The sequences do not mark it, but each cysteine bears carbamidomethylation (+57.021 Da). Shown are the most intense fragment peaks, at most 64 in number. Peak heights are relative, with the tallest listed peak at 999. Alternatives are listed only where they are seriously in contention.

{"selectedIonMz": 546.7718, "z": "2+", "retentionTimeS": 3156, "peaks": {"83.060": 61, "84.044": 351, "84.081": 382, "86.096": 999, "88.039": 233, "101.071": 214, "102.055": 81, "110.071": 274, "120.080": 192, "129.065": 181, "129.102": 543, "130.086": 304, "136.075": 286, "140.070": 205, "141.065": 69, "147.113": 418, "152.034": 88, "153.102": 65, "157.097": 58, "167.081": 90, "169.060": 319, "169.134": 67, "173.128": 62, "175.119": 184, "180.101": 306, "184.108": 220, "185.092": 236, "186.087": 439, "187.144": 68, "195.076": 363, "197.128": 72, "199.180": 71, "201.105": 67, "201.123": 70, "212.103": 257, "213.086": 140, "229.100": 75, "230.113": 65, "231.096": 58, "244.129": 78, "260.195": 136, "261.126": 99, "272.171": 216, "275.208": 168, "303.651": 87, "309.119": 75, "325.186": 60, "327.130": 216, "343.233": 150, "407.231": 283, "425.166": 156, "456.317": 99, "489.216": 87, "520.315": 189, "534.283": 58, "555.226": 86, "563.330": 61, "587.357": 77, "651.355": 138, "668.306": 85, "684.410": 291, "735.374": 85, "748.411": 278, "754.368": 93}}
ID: QTDPMIM(ox)LK
ID confidence: 99%
Modified residues: oxidation on M7
Calculated mass: 1091.5355 Da
Precursor error: -5.9 ppm
Bonds covered: 7 of 8
Protein match: WD40 repeat-containing protein SMU1 (SMU1, Q2TAY7)
Location: 99-107
Observed mass: 1091.529 Da
Order not shown by the fragments: Q1-T2
Peak identities:
86.096 imm(L/I)
129.102 y1-H2O
147.113 y1
84.081 imm(K-NH3)
84.044 imm(Q-NH3)
130.086 y1-NH3
684.410 y6-CH4SO
407.231 y3
748.411 y6
212.103 b2-H2O
88.039 imm(D)
327.130 b3-H2O
101.071 a1
520.315 y4
425.166 b4-NH3
343.233 y3-CH4SO
213.086 b2-NH3
651.355 y5
260.195 y2
456.317 y4-CH4SO
489.216 internal PMIM(ox)
555.226 b5-H2O
668.306 b6-H2O
587.357 y5-CH4SO
230.113 b2

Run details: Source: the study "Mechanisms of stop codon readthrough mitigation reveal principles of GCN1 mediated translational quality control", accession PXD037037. The study covers Caenorhabditis elegans and Homo sapiens. Digested with trypsin. Instrument and fragmentation method: Q Exactive HF, HCD.